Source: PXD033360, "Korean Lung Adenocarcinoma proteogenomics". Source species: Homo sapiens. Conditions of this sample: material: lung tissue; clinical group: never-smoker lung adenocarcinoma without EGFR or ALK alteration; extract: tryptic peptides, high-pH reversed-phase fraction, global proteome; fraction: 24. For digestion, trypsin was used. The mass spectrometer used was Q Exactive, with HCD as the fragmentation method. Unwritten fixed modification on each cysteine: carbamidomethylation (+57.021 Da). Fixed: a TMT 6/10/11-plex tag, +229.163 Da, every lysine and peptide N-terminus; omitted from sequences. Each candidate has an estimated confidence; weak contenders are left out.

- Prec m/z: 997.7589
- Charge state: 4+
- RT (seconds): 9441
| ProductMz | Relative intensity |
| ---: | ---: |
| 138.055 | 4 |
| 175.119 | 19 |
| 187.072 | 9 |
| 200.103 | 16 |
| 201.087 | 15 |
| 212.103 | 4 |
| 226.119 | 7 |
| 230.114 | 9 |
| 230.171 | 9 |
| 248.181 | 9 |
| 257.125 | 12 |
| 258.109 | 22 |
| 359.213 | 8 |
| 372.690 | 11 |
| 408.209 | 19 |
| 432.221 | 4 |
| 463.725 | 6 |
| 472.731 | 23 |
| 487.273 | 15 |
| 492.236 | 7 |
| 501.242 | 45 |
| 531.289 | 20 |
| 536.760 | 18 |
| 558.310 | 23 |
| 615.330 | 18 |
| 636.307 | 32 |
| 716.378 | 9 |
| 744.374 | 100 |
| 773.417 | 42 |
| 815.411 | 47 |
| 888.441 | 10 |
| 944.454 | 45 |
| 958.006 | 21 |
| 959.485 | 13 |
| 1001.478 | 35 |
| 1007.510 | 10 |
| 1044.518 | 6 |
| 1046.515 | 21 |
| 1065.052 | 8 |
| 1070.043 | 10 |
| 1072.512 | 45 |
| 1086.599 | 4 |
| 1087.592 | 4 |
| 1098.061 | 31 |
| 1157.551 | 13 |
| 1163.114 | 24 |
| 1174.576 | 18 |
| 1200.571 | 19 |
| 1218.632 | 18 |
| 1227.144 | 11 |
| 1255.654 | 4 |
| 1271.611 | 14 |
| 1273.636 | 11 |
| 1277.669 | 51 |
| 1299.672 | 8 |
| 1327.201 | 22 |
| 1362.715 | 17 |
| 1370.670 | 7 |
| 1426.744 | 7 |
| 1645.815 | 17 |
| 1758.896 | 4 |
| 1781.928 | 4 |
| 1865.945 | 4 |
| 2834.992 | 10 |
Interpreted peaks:
  175.12 y1
  432.22 y3
  531.29 y4
  773.42 y6
  888.44 y7
  959.49 y8
  1046.52 y9
  1174.58 y10
  1273.64 y11
  1645.82 y14
  1758.90 y15
  958.01 y16++
  1065.05 y18++
  359.21 b1
  487.27 b2
  558.31 b3
  615.33 b4
  744.37 b5
  815.41 b6
  944.45 b7
  1001.48 b8
  1072.51 b9
  1200.57 b10
  1271.61 b11
  1370.67 b12
  1157.55 y10-NH3
  716.38 a5
  1044.52 a9
  187.07 internal GE
  200.10 internal QA
  201.09 internal EA
  212.10 internal TQ-H2O
  226.12 internal PQ
  230.11 internal TQ
  257.13 internal QAG
  258.11 internal QE
  230.17 intact tag
Candidates:
* EQAGEAEGAQAVTQLM[Oxidation]VDRLPQFVQSADLEVQER	90%
Mods: oxidation on M16
Error: +5.5 ppm
Backbone bonds with an ion: 25 of 33
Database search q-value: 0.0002
Protein: AP-3 complex subunit delta-1 (AP3D1, O14617)
Precursor neutral mass: 3987.006 Da